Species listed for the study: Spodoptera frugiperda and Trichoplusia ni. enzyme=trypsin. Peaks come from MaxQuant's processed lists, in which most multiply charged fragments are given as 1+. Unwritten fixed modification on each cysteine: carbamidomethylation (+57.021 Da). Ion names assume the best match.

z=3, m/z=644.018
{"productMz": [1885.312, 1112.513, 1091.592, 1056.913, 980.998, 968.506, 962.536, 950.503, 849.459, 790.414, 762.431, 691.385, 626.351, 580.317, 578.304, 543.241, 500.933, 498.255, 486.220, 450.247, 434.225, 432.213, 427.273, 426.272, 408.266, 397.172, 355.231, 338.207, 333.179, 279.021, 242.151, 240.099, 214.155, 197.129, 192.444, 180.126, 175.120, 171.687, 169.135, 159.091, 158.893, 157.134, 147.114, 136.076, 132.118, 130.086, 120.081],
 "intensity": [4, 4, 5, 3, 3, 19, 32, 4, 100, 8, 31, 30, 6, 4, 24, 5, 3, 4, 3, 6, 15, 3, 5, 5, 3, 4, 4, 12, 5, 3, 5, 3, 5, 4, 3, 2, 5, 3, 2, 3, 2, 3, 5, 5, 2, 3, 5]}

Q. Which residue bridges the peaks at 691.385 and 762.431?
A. The difference is 71.046, which corresponds to alanine (A), residue mass 71.037.

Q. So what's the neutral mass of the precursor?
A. It comes to 1929.032 Da, via (m/z − 1.00728) × 3.

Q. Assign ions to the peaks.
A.
175.12  y1
450.25  y3
578.30  y4
691.39  y5
762.43  y6
849.46  y7
962.54  y8
242.15  b2
355.23  b3
426.27  b4
968.51  b9
338.21  b3-NH3
408.27  b4-H2O
950.50  b9-H2O
214.16  a2
543.24  internal PTSEQ
120.08  imm(F)

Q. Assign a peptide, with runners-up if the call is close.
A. QLLAPTSEQISAIQQFR (confident)

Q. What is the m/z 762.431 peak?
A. m/z: 762.431 | Ion: y6 | Description: the last 6 residues (AIQQFR), charge 1+